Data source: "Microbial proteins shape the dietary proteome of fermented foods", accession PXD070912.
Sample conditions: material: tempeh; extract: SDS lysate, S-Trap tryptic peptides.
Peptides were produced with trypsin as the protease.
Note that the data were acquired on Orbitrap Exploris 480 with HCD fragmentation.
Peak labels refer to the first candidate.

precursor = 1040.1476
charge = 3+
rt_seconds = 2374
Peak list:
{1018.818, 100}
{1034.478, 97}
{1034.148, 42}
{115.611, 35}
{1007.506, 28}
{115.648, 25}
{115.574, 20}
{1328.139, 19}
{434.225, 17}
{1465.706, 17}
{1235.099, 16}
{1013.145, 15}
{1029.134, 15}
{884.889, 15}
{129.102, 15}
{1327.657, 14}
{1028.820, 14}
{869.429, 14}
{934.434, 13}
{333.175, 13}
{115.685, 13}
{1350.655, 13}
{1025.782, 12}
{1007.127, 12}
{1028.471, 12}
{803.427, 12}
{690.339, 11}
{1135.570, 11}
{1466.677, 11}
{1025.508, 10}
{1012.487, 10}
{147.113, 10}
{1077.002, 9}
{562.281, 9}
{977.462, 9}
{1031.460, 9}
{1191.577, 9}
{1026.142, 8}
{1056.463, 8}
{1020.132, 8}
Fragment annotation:
| m/z | ion |
|---|---|
| 147.113 | y1 |
| 333.175 | y3 |
| 434.225 | y4 |
| 562.281 | y5 |
| 690.339 | y6 |
| 803.427 | y7 |
| 1007.506 | y9 |
| 1135.570 | y10 |
| 1350.655 | y12 |
| 1465.706 | y13 |
| 869.429 | y16²⁺ |
| 1012.487 | y19²⁺ |
| 1077.002 | y20²⁺ |
| 1191.577 | y22²⁺ |
| 1235.099 | y23²⁺ |
| 1327.657 | y25²⁺ |
| 934.434 | y26³⁺ |
| 884.889 | b17²⁺ |
| 1056.463 | b20²⁺ |
| 129.102 | y1-H2O |
| 1031.460 | b10-CH4SO |
| 1018.818 | parent-CH4SO³⁺ |
| 1034.148 | parent-H2O³⁺ |
| 1034.478 | parent-NH3³⁺ |
Candidates, best first:
1) TSEM[Oxidation]GQSTKESAQSGKDNTQGFLQQTGEK: 0.99
Modifications: oxidation on M4; Elemental formula: C125H204N38O53S; Precursor error: +1.7 ppm; Explained intensity: 68%; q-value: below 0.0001; Measured neutral mass: 3117.421 Da